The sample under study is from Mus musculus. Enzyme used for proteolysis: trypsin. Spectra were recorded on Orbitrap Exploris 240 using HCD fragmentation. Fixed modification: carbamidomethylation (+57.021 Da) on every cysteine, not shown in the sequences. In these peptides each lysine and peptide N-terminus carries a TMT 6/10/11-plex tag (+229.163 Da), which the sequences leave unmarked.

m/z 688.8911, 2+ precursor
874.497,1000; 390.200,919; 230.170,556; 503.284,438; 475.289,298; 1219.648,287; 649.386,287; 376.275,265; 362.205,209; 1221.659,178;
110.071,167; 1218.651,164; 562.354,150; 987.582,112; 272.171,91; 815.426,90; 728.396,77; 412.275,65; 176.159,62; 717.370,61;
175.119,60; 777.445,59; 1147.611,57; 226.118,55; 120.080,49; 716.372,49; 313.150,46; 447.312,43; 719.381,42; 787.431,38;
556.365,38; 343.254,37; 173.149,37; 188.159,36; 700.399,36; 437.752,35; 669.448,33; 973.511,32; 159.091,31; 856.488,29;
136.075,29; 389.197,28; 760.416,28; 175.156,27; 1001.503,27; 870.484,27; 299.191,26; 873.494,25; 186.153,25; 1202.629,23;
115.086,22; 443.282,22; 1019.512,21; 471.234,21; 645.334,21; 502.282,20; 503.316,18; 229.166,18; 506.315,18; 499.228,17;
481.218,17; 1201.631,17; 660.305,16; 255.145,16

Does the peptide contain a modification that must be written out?
None.

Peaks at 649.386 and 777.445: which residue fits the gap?
That is a gap of 128.059, so it matches glutamine (Q) (residue mass 128.059).

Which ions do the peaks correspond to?
immonium W	159.091
internal PQ	226.118
whole tag	230.170
internal PQS	313.150
a_1	362.205
y_1	376.275
b_1	390.200
y_5²⁺	437.752
a_2	475.289
internal PQSW	499.228
b_2	503.284
y_2	562.354
y_3	649.386
a_4	700.399
b_4	728.396
y_4-NH3	760.416
y_4	777.445
a_5	787.431
b_5	815.426
y_5-H2O	856.488
y_5	874.497
a_6	973.511
y_6	987.582
b_6	1001.503

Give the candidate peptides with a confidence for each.
CIPQSWK (confidence 99%)

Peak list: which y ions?
y1, y2, y3, y4, y5 and y6.